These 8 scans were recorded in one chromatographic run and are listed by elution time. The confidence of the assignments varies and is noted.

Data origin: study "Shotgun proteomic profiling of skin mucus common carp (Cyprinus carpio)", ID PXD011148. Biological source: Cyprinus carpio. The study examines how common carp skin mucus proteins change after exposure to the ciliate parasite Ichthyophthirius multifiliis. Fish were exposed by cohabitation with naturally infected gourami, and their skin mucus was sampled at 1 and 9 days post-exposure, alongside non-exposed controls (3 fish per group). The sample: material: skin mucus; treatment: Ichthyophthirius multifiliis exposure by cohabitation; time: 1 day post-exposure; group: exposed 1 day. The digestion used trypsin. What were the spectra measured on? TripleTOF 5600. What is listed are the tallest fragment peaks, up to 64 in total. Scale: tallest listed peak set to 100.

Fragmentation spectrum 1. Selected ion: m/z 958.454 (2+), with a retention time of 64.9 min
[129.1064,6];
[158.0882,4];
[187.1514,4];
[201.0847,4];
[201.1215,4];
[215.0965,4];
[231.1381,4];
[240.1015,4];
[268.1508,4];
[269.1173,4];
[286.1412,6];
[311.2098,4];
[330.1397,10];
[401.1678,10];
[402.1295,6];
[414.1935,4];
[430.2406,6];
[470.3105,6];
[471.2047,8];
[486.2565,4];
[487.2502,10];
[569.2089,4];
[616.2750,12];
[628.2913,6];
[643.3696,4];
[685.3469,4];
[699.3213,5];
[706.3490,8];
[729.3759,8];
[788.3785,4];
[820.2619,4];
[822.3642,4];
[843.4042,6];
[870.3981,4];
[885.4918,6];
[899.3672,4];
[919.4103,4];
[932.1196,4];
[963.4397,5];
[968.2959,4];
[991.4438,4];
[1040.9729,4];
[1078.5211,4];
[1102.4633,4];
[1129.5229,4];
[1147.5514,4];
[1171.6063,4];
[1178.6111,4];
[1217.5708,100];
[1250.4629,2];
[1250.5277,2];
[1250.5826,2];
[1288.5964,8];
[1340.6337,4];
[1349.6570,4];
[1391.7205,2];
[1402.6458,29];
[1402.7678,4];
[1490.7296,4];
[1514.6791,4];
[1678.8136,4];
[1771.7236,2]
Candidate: ADVDINAPEFDIEGPEGK
Probability: 90%
Could also be: none
Monoisotopic mass: 1914.8847 Da; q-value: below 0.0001; Protein match: Uncharacterized protein (A0A8C1W768); Organism: Cyprinus carpio
Peaks accounted for:
[129.1064,6] <unassigned>;
[158.0882,4] <unassigned>;
[187.1514,4] <unassigned>;
[201.0847,4] <unassigned>;
[201.1215,4] <unassigned>;
[215.0965,4] <unassigned>;
[231.1381,4] <unassigned>;
[240.1015,4] <unassigned>;
[268.1508,4] <unassigned>;
[269.1173,4] <unassigned>;
[286.1412,6] <b3>;
[311.2098,4] <unassigned>;
[330.1397,10] <unassigned>;
[401.1678,10] <b4>;
[402.1295,6] <unassigned>;
[414.1935,4] <unassigned>;
[430.2406,6] <unassigned>;
[470.3105,6] <unassigned>;
[471.2047,8] <unassigned>;
[486.2565,4] <unassigned>;
[487.2502,10] <y5>;
[569.2089,4] <unassigned>;
[616.2750,12] <unassigned>;
[628.2913,6] <b6>;
[643.3696,4] <unassigned>;
[685.3469,4] <unassigned>;
[699.3213,5] <b7>;
[706.3490,8] <unassigned>;
[729.3759,8] <y7>;
[788.3785,4] <unassigned>;
[820.2619,4] <unassigned>;
[822.3642,4] <unassigned>;
[843.4042,6] <unassigned>;
[870.3981,4] <unassigned>;
[885.4918,6] <unassigned>;
[899.3672,4] <unassigned>;
[919.4103,4] <unassigned>;
[932.1196,4] <unassigned>;
[963.4397,5] <unassigned>;
[968.2959,4] <unassigned>;
[991.4438,4] <unassigned>;
[1040.9729,4] <unassigned>;
[1078.5211,4] <unassigned>;
[1102.4633,4] <unassigned>;
[1129.5229,4] <unassigned>;
[1147.5514,4] <unassigned>;
[1171.6063,4] <unassigned>;
[1178.6111,4] <unassigned>;
[1217.5708,100] <y11>;
[1250.4629,2] <unassigned>;
[1250.5277,2] <unassigned>;
[1250.5826,2] <unassigned>;
[1288.5964,8] <y12>;
[1340.6337,4] <unassigned>;
[1349.6570,4] <unassigned>;
[1391.7205,2] <unassigned>;
[1402.6458,29] <y13>;
[1402.7678,4] <unassigned>;
[1490.7296,4] <unassigned>;
[1514.6791,4] <unassigned>;
[1678.8136,4] <unassigned>;
[1771.7236,2] <unassigned>

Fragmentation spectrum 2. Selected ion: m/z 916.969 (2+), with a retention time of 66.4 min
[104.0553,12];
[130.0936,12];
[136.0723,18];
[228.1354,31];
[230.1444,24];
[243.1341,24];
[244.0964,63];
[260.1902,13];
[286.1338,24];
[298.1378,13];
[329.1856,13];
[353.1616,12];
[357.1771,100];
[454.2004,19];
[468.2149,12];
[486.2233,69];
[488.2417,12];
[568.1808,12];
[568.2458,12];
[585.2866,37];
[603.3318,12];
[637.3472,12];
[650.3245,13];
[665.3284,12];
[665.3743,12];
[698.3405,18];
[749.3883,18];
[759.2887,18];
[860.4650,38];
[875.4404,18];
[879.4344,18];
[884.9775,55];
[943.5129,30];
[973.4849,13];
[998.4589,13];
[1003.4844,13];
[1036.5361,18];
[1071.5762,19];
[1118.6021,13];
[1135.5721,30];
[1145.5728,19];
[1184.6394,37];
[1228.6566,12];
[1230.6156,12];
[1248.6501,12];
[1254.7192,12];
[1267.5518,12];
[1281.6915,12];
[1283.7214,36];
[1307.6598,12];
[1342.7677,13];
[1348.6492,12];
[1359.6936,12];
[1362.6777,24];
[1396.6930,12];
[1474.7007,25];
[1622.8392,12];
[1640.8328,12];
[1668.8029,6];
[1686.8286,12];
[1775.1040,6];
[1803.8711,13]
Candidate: [Acetyl]-SGGLEVLQM[Oxidation]KEEDVLK
Probability: 99%
Could also be: none
Monoisotopic mass: 1831.9237 Da; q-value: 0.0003
Peaks accounted for:
[104.0553,12] <Imm-M>;
[130.0936,12] <unassigned>;
[136.0723,18] <unassigned>;
[228.1354,31] <int. GGL>;
[230.1444,24] <unassigned>;
[243.1341,24] <unassigned>;
[244.0964,63] <b3>;
[260.1902,13] <unassigned>;
[286.1338,24] <unassigned>;
[298.1378,13] <unassigned>;
[329.1856,13] <a4>;
[353.1616,12] <unassigned>;
[357.1771,100] <b4>;
[454.2004,19] <unassigned>;
[468.2149,12] <b5-H2O>;
[486.2233,69] <b5>;
[488.2417,12] <unassigned>;
[568.1808,12] <unassigned>;
[568.2458,12] <unassigned>;
[585.2866,37] <b6>;
[603.3318,12] <y5>;
[637.3472,12] <unassigned>;
[650.3245,13] <unassigned>;
[665.3284,12] <unassigned>;
[665.3743,12] <unassigned>;
[698.3405,18] <unassigned>;
[749.3883,18] <unassigned>;
[759.2887,18] <unassigned>;
[860.4650,38] <y7>;
[875.4404,18] <unassigned>;
[879.4344,18] <unassigned>;
[884.9775,55] <precursor-CH4SO++>;
[943.5129,30] <y8-CH4SO>;
[973.4849,13] <b9>;
[998.4589,13] <unassigned>;
[1003.4844,13] <unassigned>;
[1036.5361,18] <unassigned>;
[1071.5762,19] <y9-CH4SO>;
[1118.6021,13] <unassigned>;
[1135.5721,30] <y9>;
[1145.5728,19] <unassigned>;
[1184.6394,37] <unassigned>;
[1228.6566,12] <unassigned>;
[1230.6156,12] <b11>;
[1248.6501,12] <y10>;
[1254.7192,12] <unassigned>;
[1267.5518,12] <unassigned>;
[1281.6915,12] <unassigned>;
[1283.7214,36] <y11-CH4SO>;
[1307.6598,12] <unassigned>;
[1342.7677,13] <unassigned>;
[1348.6492,12] <unassigned>;
[1359.6936,12] <unassigned>;
[1362.6777,24] <unassigned>;
[1396.6930,12] <unassigned>;
[1474.7007,25] <b13>;
[1622.8392,12] <b15-CH4SO>;
[1640.8328,12] <unassigned>;
[1668.8029,6] <b15-H2O>;
[1686.8286,12] <b15>;
[1775.1040,6] <unassigned>;
[1803.8711,13] <unassigned>

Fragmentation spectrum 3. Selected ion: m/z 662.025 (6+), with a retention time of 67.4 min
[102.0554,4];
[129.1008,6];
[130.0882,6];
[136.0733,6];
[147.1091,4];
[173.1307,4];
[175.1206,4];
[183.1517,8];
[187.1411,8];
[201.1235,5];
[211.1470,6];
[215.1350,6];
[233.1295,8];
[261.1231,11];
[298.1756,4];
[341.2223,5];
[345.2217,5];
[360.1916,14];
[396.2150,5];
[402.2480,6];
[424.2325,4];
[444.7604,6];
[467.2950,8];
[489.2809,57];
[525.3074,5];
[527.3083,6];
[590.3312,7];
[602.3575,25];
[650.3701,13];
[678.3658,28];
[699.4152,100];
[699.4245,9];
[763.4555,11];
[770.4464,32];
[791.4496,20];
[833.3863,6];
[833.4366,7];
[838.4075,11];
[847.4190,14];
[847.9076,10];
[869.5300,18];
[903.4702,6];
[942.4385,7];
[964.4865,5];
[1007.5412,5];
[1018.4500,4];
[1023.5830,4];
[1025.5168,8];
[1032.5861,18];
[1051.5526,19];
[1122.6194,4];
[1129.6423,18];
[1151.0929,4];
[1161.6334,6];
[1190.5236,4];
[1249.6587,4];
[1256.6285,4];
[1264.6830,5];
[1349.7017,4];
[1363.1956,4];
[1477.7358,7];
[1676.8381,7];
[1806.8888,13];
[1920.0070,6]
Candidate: ITTLGSSHGVHSTVQSEILQPVQNPNLPYVAPISGGLR
Probability: 90%
Could also be: none
Monoisotopic mass: 3966.0963 Da; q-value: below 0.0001; Protein match: Uncharacterized protein lgals4 isoform X3 (lgals4, A0A9R0BDJ3); Organism: Cyprinus carpio
Peaks accounted for:
[102.0554,4] <Imm-E>;
[129.1008,6] <unassigned>;
[130.0882,6] <unassigned>;
[136.0733,6] <Imm-Y>;
[147.1091,4] <unassigned>;
[173.1307,4] <int. TV-CO>;
[175.1206,4] <y1>;
[183.1517,8] <unassigned>;
[187.1411,8] <a2>;
[201.1235,5] <int. TV>;
[211.1470,6] <unassigned>;
[215.1350,6] <b2>;
[233.1295,8] <int. PY-CO>;
[261.1231,11] <int. PY>;
[298.1756,4] <b3-H2O>;
[341.2223,5] <unassigned>;
[345.2217,5] <y3>;
[360.1916,14] <int. PYV>;
[396.2150,5] <unassigned>;
[402.2480,6] <y4>;
[424.2325,4] <unassigned>;
[444.7604,6] <unassigned>;
[467.2950,8] <unassigned>;
[489.2809,57] <y5>;
[525.3074,5] <int. PISGGL>;
[527.3083,6] <unassigned>;
[590.3312,7] <unassigned>;
[602.3575,25] <y6>;
[650.3701,13] <unassigned>;
[678.3658,28] <unassigned>;
[699.4152,100] <y7>;
[699.4245,9] <unassigned>;
[763.4555,11] <unassigned>;
[770.4464,32] <y8>;
[791.4496,20] <unassigned>;
[833.3863,6] <unassigned>;
[833.4366,7] <unassigned>;
[838.4075,11] <unassigned>;
[847.4190,14] <unassigned>;
[847.9076,10] <unassigned>;
[869.5300,18] <y9>;
[903.4702,6] <unassigned>;
[942.4385,7] <unassigned>;
[964.4865,5] <unassigned>;
[1007.5412,5] <unassigned>;
[1018.4500,4] <unassigned>;
[1023.5830,4] <unassigned>;
[1025.5168,8] <unassigned>;
[1032.5861,18] <y10>;
[1051.5526,19] <unassigned>;
[1122.6194,4] <unassigned>;
[1129.6423,18] <y11>;
[1151.0929,4] <unassigned>;
[1161.6334,6] <unassigned>;
[1190.5236,4] <unassigned>;
[1249.6587,4] <unassigned>;
[1256.6285,4] <unassigned>;
[1264.6830,5] <unassigned>;
[1349.7017,4] <unassigned>;
[1363.1956,4] <b26++>;
[1477.7358,7] <unassigned>;
[1676.8381,7] <unassigned>;
[1806.8888,13] <unassigned>;
[1920.0070,6] <unassigned>

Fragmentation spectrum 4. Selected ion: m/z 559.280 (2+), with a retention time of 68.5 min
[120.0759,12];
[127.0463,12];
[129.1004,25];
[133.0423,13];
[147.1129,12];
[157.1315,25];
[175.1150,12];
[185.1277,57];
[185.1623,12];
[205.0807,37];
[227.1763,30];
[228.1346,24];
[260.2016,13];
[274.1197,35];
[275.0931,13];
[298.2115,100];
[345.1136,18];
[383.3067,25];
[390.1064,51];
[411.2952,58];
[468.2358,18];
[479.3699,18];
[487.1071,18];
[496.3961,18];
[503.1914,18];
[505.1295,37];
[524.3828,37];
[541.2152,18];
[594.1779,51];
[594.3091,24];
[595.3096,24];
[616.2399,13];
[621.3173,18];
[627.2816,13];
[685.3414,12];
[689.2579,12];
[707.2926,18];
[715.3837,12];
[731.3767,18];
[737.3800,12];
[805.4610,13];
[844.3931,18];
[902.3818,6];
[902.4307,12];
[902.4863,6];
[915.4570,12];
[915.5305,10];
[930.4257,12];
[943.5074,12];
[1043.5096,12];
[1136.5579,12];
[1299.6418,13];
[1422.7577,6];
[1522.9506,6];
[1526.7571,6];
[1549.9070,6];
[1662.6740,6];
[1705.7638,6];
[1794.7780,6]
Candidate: ALLLLC[Carbamidomethyl]GGDDA
Probability: 99%
Could also be: none
Monoisotopic mass: 1116.5485 Da; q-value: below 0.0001
Peaks accounted for:
[120.0759,12] <unassigned>;
[127.0463,12] <unassigned>;
[129.1004,25] <unassigned>;
[133.0423,13] <Imm-C(cam)>;
[147.1129,12] <unassigned>;
[157.1315,25] <a2>;
[175.1150,12] <unassigned>;
[185.1277,57] <b2>;
[185.1623,12] <unassigned>;
[205.0807,37] <y2>;
[227.1763,30] <unassigned>;
[228.1346,24] <unassigned>;
[260.2016,13] <unassigned>;
[274.1197,35] <unassigned>;
[275.0931,13] <unassigned>;
[298.2115,100] <b3>;
[345.1136,18] <unassigned>;
[383.3067,25] <unassigned>;
[390.1064,51] <int. C[Carbamidomethyl]GGD>;
[411.2952,58] <b4>;
[468.2358,18] <unassigned>;
[479.3699,18] <unassigned>;
[487.1071,18] <unassigned>;
[496.3961,18] <unassigned>;
[503.1914,18] <unassigned>;
[505.1295,37] <unassigned>;
[524.3828,37] <b5>;
[541.2152,18] <unassigned>;
[594.1779,51] <y6>;
[594.3091,24] <unassigned>;
[595.3096,24] <unassigned>;
[616.2399,13] <unassigned>;
[621.3173,18] <unassigned>;
[627.2816,13] <unassigned>;
[685.3414,12] <unassigned>;
[689.2579,12] <y7-H2O>;
[707.2926,18] <unassigned>;
[715.3837,12] <unassigned>;
[731.3767,18] <unassigned>;
[737.3800,12] <unassigned>;
[805.4610,13] <unassigned>;
[844.3931,18] <unassigned>;
[902.3818,6] <unassigned>;
[902.4307,12] <unassigned>;
[902.4863,6] <unassigned>;
[915.4570,12] <unassigned>;
[915.5305,10] <unassigned>;
[930.4257,12] <unassigned>;
[943.5074,12] <unassigned>;
[1043.5096,12] <unassigned>;
[1136.5579,12] <unassigned>;
[1299.6418,13] <unassigned>;
[1422.7577,6] <unassigned>;
[1522.9506,6] <unassigned>;
[1526.7571,6] <unassigned>;
[1549.9070,6] <unassigned>;
[1662.6740,6] <unassigned>;
[1705.7638,6] <unassigned>;
[1794.7780,6] <unassigned>

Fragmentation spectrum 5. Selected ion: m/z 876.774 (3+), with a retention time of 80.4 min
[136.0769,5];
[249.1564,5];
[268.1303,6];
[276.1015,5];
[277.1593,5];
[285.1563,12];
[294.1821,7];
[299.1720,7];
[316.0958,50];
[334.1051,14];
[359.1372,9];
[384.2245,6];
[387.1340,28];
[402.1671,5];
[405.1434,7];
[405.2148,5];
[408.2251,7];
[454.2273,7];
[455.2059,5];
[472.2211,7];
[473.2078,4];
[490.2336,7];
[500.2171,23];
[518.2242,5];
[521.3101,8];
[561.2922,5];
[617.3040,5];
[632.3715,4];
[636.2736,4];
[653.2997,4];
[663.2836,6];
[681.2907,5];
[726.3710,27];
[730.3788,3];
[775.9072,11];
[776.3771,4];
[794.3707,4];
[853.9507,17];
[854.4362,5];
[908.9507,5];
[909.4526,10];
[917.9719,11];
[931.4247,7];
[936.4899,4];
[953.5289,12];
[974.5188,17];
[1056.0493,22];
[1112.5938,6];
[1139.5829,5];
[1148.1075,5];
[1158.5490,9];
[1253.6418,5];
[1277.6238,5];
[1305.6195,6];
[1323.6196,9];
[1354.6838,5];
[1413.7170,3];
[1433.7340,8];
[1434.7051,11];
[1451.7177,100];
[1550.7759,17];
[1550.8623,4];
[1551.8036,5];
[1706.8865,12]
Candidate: QLIDVSDAPTHTFQSNTHTLQFK
Probability: 60%
Could also be: none
Peaks accounted for:
[136.0769,5] <unassigned>;
[249.1564,5] <unassigned>;
[268.1303,6] <unassigned>;
[276.1015,5] <unassigned>;
[277.1593,5] <y2-NH3>;
[285.1563,12] <unassigned>;
[294.1821,7] <y2>;
[299.1720,7] <unassigned>;
[316.0958,50] <unassigned>;
[334.1051,14] <unassigned>;
[359.1372,9] <unassigned>;
[384.2245,6] <unassigned>;
[387.1340,28] <unassigned>;
[402.1671,5] <unassigned>;
[405.1434,7] <unassigned>;
[405.2148,5] <y3-NH3>;
[408.2251,7] <unassigned>;
[454.2273,7] <unassigned>;
[455.2059,5] <unassigned>;
[472.2211,7] <unassigned>;
[473.2078,4] <unassigned>;
[490.2336,7] <unassigned>;
[500.2171,23] <unassigned>;
[518.2242,5] <unassigned>;
[521.3101,8] <unassigned>;
[561.2922,5] <unassigned>;
[617.3040,5] <unassigned>;
[632.3715,4] <unassigned>;
[636.2736,4] <unassigned>;
[653.2997,4] <unassigned>;
[663.2836,6] <unassigned>;
[681.2907,5] <unassigned>;
[726.3710,27] <y12++>;
[730.3788,3] <unassigned>;
[775.9072,11] <unassigned>;
[776.3771,4] <unassigned>;
[794.3707,4] <unassigned>;
[853.9507,17] <unassigned>;
[854.4362,5] <unassigned>;
[908.9507,5] <unassigned>;
[909.4526,10] <unassigned>;
[917.9719,11] <unassigned>;
[931.4247,7] <unassigned>;
[936.4899,4] <unassigned>;
[953.5289,12] <unassigned>;
[974.5188,17] <unassigned>;
[1056.0493,22] <unassigned>;
[1112.5938,6] <unassigned>;
[1139.5829,5] <unassigned>;
[1148.1075,5] <unassigned>;
[1158.5490,9] <unassigned>;
[1253.6418,5] <unassigned>;
[1277.6238,5] <unassigned>;
[1305.6195,6] <unassigned>;
[1323.6196,9] <unassigned>;
[1354.6838,5] <unassigned>;
[1413.7170,3] <unassigned>;
[1433.7340,8] <y12-H2O>;
[1434.7051,11] <y12-NH3>;
[1451.7177,100] <y12>;
[1550.7759,17] <unassigned>;
[1550.8623,4] <unassigned>;
[1551.8036,5] <unassigned>;
[1706.8865,12] <unassigned>

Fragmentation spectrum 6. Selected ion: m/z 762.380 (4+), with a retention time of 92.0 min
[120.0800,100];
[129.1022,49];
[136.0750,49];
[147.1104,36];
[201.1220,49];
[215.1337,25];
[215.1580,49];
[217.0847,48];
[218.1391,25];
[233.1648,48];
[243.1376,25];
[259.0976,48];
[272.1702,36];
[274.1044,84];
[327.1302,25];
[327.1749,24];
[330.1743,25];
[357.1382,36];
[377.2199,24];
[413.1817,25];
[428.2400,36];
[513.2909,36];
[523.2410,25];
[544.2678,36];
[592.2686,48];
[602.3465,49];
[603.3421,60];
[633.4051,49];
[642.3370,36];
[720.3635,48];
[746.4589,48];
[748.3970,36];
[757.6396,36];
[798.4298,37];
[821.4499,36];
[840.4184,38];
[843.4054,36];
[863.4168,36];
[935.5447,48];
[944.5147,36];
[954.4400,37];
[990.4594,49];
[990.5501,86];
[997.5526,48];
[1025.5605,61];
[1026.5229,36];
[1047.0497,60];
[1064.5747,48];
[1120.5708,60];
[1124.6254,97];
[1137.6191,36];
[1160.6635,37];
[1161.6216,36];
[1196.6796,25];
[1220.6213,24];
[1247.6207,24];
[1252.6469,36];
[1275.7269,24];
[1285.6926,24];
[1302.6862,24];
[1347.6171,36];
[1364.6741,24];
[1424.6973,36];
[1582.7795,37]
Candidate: TDGEGFSLFLGNLNSNKDFDEIKSAISK
Probability: 90%
Could also be: none
Monoisotopic mass: 3045.4931 Da; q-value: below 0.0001
Peaks accounted for:
[120.0800,100] <Imm-F>;
[129.1022,49] <y1-H2O>;
[136.0750,49] <unassigned>;
[147.1104,36] <y1>;
[201.1220,49] <y4-NH3++>;
[215.1337,25] <unassigned>;
[215.1580,49] <unassigned>;
[217.0847,48] <b2>;
[218.1391,25] <unassigned>;
[233.1648,48] <unassigned>;
[243.1376,25] <unassigned>;
[259.0976,48] <unassigned>;
[272.1702,36] <unassigned>;
[274.1044,84] <b3>;
[327.1302,25] <unassigned>;
[327.1749,24] <unassigned>;
[330.1743,25] <unassigned>;
[357.1382,36] <unassigned>;
[377.2199,24] <unassigned>;
[413.1817,25] <unassigned>;
[428.2400,36] <unassigned>;
[513.2909,36] <unassigned>;
[523.2410,25] <unassigned>;
[544.2678,36] <unassigned>;
[592.2686,48] <unassigned>;
[602.3465,49] <unassigned>;
[603.3421,60] <unassigned>;
[633.4051,49] <y6>;
[642.3370,36] <unassigned>;
[720.3635,48] <unassigned>;
[746.4589,48] <unassigned>;
[748.3970,36] <unassigned>;
[757.6396,36] <unassigned>;
[798.4298,37] <unassigned>;
[821.4499,36] <unassigned>;
[840.4184,38] <unassigned>;
[843.4054,36] <unassigned>;
[863.4168,36] <unassigned>;
[935.5447,48] <unassigned>;
[944.5147,36] <unassigned>;
[954.4400,37] <unassigned>;
[990.4594,49] <unassigned>;
[990.5501,86] <y9>;
[997.5526,48] <unassigned>;
[1025.5605,61] <unassigned>;
[1026.5229,36] <unassigned>;
[1047.0497,60] <y19++>;
[1064.5747,48] <unassigned>;
[1120.5708,60] <y20++>;
[1124.6254,97] <unassigned>;
[1137.6191,36] <y10>;
[1160.6635,37] <unassigned>;
[1161.6216,36] <unassigned>;
[1196.6796,25] <unassigned>;
[1220.6213,24] <y22++>;
[1247.6207,24] <unassigned>;
[1252.6469,36] <y11>;
[1275.7269,24] <unassigned>;
[1285.6926,24] <unassigned>;
[1302.6862,24] <unassigned>;
[1347.6171,36] <unassigned>;
[1364.6741,24] <unassigned>;
[1424.6973,36] <unassigned>;
[1582.7795,37] <unassigned>

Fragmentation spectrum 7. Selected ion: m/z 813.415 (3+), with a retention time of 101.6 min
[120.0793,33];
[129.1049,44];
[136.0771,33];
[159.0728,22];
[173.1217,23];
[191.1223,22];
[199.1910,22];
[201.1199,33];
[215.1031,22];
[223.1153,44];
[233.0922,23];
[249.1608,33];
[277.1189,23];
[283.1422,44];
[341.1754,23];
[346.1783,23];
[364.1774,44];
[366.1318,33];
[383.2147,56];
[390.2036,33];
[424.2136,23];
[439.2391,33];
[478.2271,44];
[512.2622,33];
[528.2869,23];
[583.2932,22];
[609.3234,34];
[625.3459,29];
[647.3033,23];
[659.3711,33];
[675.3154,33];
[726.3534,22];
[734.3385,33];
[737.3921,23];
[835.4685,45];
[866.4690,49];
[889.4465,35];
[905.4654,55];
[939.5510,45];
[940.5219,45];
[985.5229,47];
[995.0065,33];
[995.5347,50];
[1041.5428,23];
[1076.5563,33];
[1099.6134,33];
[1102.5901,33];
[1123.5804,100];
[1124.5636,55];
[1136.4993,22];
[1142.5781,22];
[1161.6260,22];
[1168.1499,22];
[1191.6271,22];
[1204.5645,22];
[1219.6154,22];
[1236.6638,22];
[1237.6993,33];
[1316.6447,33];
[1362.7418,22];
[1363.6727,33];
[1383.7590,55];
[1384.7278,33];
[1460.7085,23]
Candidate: SLSYLEFSQFLQELQLEHAR
Probability: 90%
Could also be: none
Monoisotopic mass: 2437.2278 Da; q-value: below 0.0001
Peaks accounted for:
[120.0793,33] <Imm-F>;
[129.1049,44] <unassigned>;
[136.0771,33] <Imm-Y>;
[159.0728,22] <unassigned>;
[173.1217,23] <unassigned>;
[191.1223,22] <unassigned>;
[199.1910,22] <unassigned>;
[201.1199,33] <b2>;
[215.1031,22] <unassigned>;
[223.1153,44] <unassigned>;
[233.0922,23] <unassigned>;
[249.1608,33] <unassigned>;
[277.1189,23] <unassigned>;
[283.1422,44] <unassigned>;
[341.1754,23] <unassigned>;
[346.1783,23] <unassigned>;
[364.1774,44] <unassigned>;
[366.1318,33] <unassigned>;
[383.2147,56] <y3>;
[390.2036,33] <int. LEF>;
[424.2136,23] <unassigned>;
[439.2391,33] <unassigned>;
[478.2271,44] <unassigned>;
[512.2622,33] <y4>;
[528.2869,23] <unassigned>;
[583.2932,22] <unassigned>;
[609.3234,34] <unassigned>;
[625.3459,29] <y5>;
[647.3033,23] <unassigned>;
[659.3711,33] <unassigned>;
[675.3154,33] <unassigned>;
[726.3534,22] <unassigned>;
[734.3385,33] <unassigned>;
[737.3921,23] <unassigned>;
[835.4685,45] <unassigned>;
[866.4690,49] <y7>;
[889.4465,35] <unassigned>;
[905.4654,55] <unassigned>;
[939.5510,45] <unassigned>;
[940.5219,45] <unassigned>;
[985.5229,47] <y16-H2O++>;
[995.0065,33] <unassigned>;
[995.5347,50] <y8>;
[1041.5428,23] <unassigned>;
[1076.5563,33] <unassigned>;
[1099.6134,33] <unassigned>;
[1102.5901,33] <unassigned>;
[1123.5804,100] <y9>;
[1124.5636,55] <unassigned>;
[1136.4993,22] <unassigned>;
[1142.5781,22] <unassigned>;
[1161.6260,22] <unassigned>;
[1168.1499,22] <unassigned>;
[1191.6271,22] <unassigned>;
[1204.5645,22] <unassigned>;
[1219.6154,22] <precursor++>;
[1236.6638,22] <y10>;
[1237.6993,33] <unassigned>;
[1316.6447,33] <unassigned>;
[1362.7418,22] <unassigned>;
[1363.6727,33] <unassigned>;
[1383.7590,55] <y11>;
[1384.7278,33] <unassigned>;
[1460.7085,23] <unassigned>

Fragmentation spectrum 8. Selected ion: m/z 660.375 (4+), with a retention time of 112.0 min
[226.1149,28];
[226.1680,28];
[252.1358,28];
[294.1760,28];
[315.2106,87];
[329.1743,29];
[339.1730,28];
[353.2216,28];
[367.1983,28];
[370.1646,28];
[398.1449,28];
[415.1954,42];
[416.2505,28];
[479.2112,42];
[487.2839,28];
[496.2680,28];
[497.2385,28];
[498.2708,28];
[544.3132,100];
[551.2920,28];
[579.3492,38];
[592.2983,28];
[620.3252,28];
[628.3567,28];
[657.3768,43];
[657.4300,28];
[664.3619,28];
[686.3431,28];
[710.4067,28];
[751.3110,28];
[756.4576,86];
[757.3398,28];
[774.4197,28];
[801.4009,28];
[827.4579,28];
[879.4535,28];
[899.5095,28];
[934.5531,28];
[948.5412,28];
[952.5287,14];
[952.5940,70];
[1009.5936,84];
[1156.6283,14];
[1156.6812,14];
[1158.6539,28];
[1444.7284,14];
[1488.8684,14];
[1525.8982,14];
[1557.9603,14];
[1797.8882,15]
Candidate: ATAGNVLFSPLSISSALGPVVLGATPAK
Probability: 90%
Could also be: none
Monoisotopic mass: 2637.4742 Da; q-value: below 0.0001; Protein match: Serpin domain-containing protein (A0A8C1SV71); Organism: Cyprinus carpio
Peaks accounted for:
[226.1149,28] <b3-H2O>;
[226.1680,28] <unassigned>;
[252.1358,28] <unassigned>;
[294.1760,28] <unassigned>;
[315.2106,87] <unassigned>;
[329.1743,29] <unassigned>;
[339.1730,28] <unassigned>;
[353.2216,28] <int. GPVV>;
[367.1983,28] <unassigned>;
[370.1646,28] <unassigned>;
[398.1449,28] <unassigned>;
[415.1954,42] <b5>;
[416.2505,28] <y4>;
[479.2112,42] <unassigned>;
[487.2839,28] <y5>;
[496.2680,28] <unassigned>;
[497.2385,28] <b6-NH3>;
[498.2708,28] <unassigned>;
[544.3132,100] <y6>;
[551.2920,28] <unassigned>;
[579.3492,38] <unassigned>;
[592.2983,28] <unassigned>;
[620.3252,28] <unassigned>;
[628.3567,28] <unassigned>;
[657.3768,43] <unassigned>;
[657.4300,28] <unassigned>;
[664.3619,28] <unassigned>;
[686.3431,28] <unassigned>;
[710.4067,28] <unassigned>;
[751.3110,28] <unassigned>;
[756.4576,86] <y8>;
[757.3398,28] <unassigned>;
[774.4197,28] <b8>;
[801.4009,28] <unassigned>;
[827.4579,28] <unassigned>;
[879.4535,28] <unassigned>;
[899.5095,28] <unassigned>;
[934.5531,28] <unassigned>;
[948.5412,28] <unassigned>;
[952.5287,14] <unassigned>;
[952.5940,70] <y10>;
[1009.5936,84] <y11>;
[1156.6283,14] <unassigned>;
[1156.6812,14] <unassigned>;
[1158.6539,28] <unassigned>;
[1444.7284,14] <unassigned>;
[1488.8684,14] <unassigned>;
[1525.8982,14] <unassigned>;
[1557.9603,14] <unassigned>;
[1797.8882,15] <unassigned>